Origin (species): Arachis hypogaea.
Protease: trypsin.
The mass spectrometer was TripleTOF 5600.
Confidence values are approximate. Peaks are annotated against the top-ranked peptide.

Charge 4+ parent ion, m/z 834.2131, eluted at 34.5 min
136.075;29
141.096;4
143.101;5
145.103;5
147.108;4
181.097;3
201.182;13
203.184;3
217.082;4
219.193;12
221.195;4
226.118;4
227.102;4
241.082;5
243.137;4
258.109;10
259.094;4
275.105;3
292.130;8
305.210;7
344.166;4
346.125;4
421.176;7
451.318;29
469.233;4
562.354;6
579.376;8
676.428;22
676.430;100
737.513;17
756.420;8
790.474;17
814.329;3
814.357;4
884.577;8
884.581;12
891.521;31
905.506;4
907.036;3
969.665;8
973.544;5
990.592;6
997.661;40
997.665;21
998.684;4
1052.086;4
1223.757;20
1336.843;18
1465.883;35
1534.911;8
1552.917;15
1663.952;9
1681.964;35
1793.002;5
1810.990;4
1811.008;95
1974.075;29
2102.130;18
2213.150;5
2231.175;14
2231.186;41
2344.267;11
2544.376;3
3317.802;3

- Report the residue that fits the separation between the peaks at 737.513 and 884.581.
  A gap of 147.068 fits phenylalanine (F), residue mass 147.068.

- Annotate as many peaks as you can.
  451.318 -> y1 +K[+304.2054], 579.376 -> y2 +Q, 676.430 -> y3 +P, 790.474 -> y4 +N, 891.521 -> y5 +T, 990.592 -> y6 +V, 737.513 -> b1 +[+304.2054]-K[+304.2054], 884.581 -> b2 +F, 997.665 -> b3 +L, 1223.757 -> b5 +PE, 1336.843 -> b6 +L, 1465.883 -> b7 +E, 1552.917 -> b8 +S, 1681.964 -> b9 +E, 1811.008 -> b10 +E, 1974.075 -> b11 +Y, 2102.130 -> b12 +Q, 2231.175 -> b13 +E, 2344.267 -> b14 +L, 2544.376 -> b16 +VT, 562.354 -> y2-NH3, 1534.911 -> b8-H2O, 1663.952 -> b9-H2O, 1793.002 -> b10-H2O, 2213.150 -> b13-H2O, 969.665 -> a3, 217.082 -> int. ES, 226.118 -> int. PQ, 227.102 -> int. PE, 241.082 -> int. EE-H2O, 243.137 -> int. EL, 258.109 -> int. QE, 259.094 -> int. EE, 292.130 -> int. YQ, 346.125 -> int. ESE, 469.233 -> int. PELE, 136.075 -> Y immonium

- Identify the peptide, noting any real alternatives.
  [+304.2054]-K[+304.2054]FLPELESEEYQELVTNPQK[+304.2054] (high)

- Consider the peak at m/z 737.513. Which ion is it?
  mz=737.513; ion=b1; description=the first residue (K), charge 1+

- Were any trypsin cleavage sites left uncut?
  The enzyme failed to cut after K1, giving a count of 1.

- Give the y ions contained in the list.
  y1, y2, y3, y4, y5 and y6.